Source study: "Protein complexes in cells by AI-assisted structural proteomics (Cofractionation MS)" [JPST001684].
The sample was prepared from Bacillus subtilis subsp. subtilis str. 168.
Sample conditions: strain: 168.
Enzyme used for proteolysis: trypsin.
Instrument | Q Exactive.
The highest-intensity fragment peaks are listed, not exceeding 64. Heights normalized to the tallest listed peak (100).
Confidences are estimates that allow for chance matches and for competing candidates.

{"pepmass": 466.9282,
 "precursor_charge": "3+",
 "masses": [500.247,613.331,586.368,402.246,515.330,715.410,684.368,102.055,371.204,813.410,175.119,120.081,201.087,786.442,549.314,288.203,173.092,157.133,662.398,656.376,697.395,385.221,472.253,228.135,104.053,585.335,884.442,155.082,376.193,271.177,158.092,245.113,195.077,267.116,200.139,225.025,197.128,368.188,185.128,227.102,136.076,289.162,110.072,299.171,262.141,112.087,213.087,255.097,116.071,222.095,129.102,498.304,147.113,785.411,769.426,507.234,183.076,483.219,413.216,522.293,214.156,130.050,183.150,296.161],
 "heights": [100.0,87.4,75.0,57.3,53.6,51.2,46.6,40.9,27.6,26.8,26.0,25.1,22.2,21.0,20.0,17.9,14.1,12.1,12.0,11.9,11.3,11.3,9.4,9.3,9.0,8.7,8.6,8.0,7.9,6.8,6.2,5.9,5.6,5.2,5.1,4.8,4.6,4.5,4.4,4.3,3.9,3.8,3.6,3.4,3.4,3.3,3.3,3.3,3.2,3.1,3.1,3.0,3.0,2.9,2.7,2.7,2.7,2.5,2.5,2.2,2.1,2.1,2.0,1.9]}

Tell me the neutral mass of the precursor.
1397.763 Da, calculated as (m/z − 1.00728) × 3.

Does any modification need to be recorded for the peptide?
No reportable modification.

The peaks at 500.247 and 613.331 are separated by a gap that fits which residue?
A residue mass of 113.084, that of leucine or isoleucine (L/I), matches the observed gap of 113.084.

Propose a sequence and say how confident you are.
RVDELAEALNLR (99%)

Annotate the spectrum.
175.119 → y1
288.203 → y2
402.246 → y3
515.330 → y4
586.368 → y5
715.410 → y6
786.442 → y7
371.204 → b3
500.247 → b4
613.331 → b5
684.368 → b6
813.410 → b7
884.442 → b8
158.092 → y1-NH3
271.177 → y2-NH3
385.221 → y3-NH3
498.304 → y4-NH3
697.395 → y6-H2O
769.426 → y7-NH3
120.081 → b2-NH3^2
483.219 → b4-NH3
472.253 → a4
585.335 → a5
656.376 → a6
785.411 → a7
157.133 → int LA-CO
173.092 → int AE-CO
183.076 → int AE-H2O
185.128 → int LA
200.139 → int LN-CO
201.087 → int AE
228.135 → int LN
299.171 → int ALN
102.055 → immonium E
112.087 → immonium R-NH3

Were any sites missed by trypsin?
The number of missed sites is 1: after R1.

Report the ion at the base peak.
Assignment for m/z 500.247: b4, i.e. the first 4 residues (RVDE), charge 1+.